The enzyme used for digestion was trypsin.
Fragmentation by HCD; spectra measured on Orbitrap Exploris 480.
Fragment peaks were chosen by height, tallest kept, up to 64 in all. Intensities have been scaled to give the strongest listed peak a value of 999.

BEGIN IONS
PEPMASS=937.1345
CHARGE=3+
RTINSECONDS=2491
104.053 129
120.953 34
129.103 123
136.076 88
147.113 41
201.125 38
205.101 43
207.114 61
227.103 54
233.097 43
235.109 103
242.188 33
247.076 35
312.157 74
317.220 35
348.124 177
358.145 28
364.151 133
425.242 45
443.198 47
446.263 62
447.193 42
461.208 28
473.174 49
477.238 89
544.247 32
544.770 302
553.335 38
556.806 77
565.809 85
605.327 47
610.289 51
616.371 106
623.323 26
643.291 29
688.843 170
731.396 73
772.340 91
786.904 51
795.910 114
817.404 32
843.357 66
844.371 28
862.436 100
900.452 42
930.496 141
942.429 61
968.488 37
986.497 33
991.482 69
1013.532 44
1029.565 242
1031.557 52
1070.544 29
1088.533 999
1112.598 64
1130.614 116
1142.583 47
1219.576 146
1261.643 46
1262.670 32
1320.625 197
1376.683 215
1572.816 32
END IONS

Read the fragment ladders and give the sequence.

Precursor record: m/z 937.1345 | charge 3+ | neutral mass 2808.382 Da.

With water plus a proton (19.018) as the starting point, the y ladder from the C-terminus reads:
y1 147.113: +128.095 = K
y3 317.220: +170.107 = possibly A + V, or G + L/I (order not shown)
y4 446.263: +129.043 = E
y6 616.371: +170.108 = possibly A + V, or G + L/I (order not shown)
y7 731.396: +115.025 = D
y8 862.436: +131.040 = M
y9 991.482: +129.046 = E
y10 1088.533: +97.051 = P
y11 1219.576: +131.043 = M
y12 1320.625: +101.049 = T
From: last y ion; to: whole peptide (MH+); difference: 1488.76 = a gap, not read here

b fragments, read from the N-terminus, starting with one proton (1.007):
b2 235.109: +234.102 = possibly A + Y, or F + S, or H + P (order not shown)
b3 364.151: +129.042 = E
b4 477.238: +113.087 = L/I
b5 605.327: +128.089 = K
b7 817.404: +212.077 = possibly D + P (order not shown)
b8 930.496: +113.092 = L/I
b9 1029.565: +99.069 = V
b10 1130.614: +101.049 = T
b11 1261.643: +131.029 = M
b12 1376.683: +115.040 = D

Joining the ladders at b 1376.683 and y 1320.625: 113.09 = L/I

Combined: [gap 234.102]ELK[gap 212.077]LVTMDLTMPEMD[gap 170.108]E[gap 170.107]K. These steps give only the mass of each gap. I and L are not distinguished.

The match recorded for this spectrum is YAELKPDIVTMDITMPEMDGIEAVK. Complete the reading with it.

- YA: calculated 234.100, observed 234.102
- PD: calculated 212.080, observed 212.077
- GI: calculated 170.106, observed 170.108
- AV: calculated 170.106, observed 170.107
Its calculated mass is 2808.364 Da, and the precursor gives 2808.382.

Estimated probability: 99%
Labelled peaks: {"y1": 147.113, "y3": 317.220, "y4": 446.263, "y6": 616.371, "y7": 731.396, "y8": 862.436, "y9": 991.482, "y10": 1088.533, "y10++": 544.770, "y11": 1219.576, "y11++": 610.289, "y12": 1320.625, "b2": 235.109, "b3": 364.151, "b4": 477.238, "b5": 605.327, "b7": 817.404, "b8": 930.496, "b9": 1029.565, "b10": 1130.614, "b10++": 565.809, "b11": 1261.643, "b12": 1376.683, "b12++": 688.843, "b14++": 795.910, "y1-H2O": 129.103, "b10-H2O": 1112.598, "b10-H2O++": 556.806, "b14-H2O": 1572.816, "b14-H2O++": 786.904, "a2": 207.114, "internal VT": 201.125, "internal TM-CO": 205.101, "internal PE": 227.103, "internal TM": 233.097, "internal LK": 242.188, "internal MD": 247.076, "internal TMD": 348.124, "internal MPE": 358.145, "internal PDIV": 425.242, "internal VTMD": 447.193, "internal TMDI": 461.208, "internal PEMD": 473.174, "imm. M": 104.053, "imm. Y": 136.076}